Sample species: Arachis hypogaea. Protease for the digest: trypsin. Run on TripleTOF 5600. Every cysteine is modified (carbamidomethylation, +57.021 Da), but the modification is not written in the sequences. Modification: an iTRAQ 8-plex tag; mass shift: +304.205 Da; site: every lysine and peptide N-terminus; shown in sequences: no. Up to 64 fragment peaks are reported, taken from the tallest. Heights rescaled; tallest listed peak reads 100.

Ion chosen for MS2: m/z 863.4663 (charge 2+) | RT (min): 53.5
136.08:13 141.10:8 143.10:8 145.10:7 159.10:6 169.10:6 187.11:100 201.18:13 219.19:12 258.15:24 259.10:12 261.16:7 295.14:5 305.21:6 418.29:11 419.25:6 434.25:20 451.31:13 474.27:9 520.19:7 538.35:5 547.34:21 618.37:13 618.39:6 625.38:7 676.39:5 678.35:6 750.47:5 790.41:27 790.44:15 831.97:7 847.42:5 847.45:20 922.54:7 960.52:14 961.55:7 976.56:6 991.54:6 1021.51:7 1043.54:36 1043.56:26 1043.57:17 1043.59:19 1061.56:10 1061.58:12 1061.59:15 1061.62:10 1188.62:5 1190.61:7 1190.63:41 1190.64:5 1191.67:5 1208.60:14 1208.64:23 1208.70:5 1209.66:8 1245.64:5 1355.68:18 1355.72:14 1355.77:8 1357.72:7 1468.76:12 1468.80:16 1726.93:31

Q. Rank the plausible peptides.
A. EIAGDGLTFFIAPA [99%]

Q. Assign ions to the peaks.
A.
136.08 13 ?
141.10 8 ?
143.10 8 ?
145.10 7 ?
159.10 6 ?
169.10 6 y2-18
187.11 100 y2
201.18 13 ?
219.19 12 ?
258.15 24 y3
259.10 12 ?
261.16 7 ?
295.14 5 ?
305.21 6 ?
418.29 11 ?
419.25 6 ?
434.25 20 b1
451.31 13 ?
474.27 9 ?
520.19 7 ?
538.35 5 ?
547.34 21 b2
618.37 13 b3
618.39 6 ?
625.38 7 ?
676.39 5 ?
678.35 6 ?
750.47 5 ?
790.41 27 b5
790.44 15 ?
831.97 7 ?
847.42 5 ?
847.45 20 b6
922.54 7 ?
960.52 14 b7
961.55 7 ?
976.56 6 ?
991.54 6 ?
1021.51 7 ?
1043.54 36 ?
1043.56 26 ?
1043.57 17 b8-18
1043.59 19 ?
1061.56 10 ?
1061.58 12 b8
1061.59 15 ?
1061.62 10 ?
1188.62 5 ?
1190.61 7 ?
1190.63 41 ?
1190.64 5 b9-18
1191.67 5 ?
1208.60 14 ?
1208.64 23 b9
1208.70 5 ?
1209.66 8 ?
1245.64 5 ?
1355.68 18 ?
1355.72 14 b10
1355.77 8 ?
1357.72 7 ?
1468.76 12 ?
1468.80 16 b11
1726.93 31 ?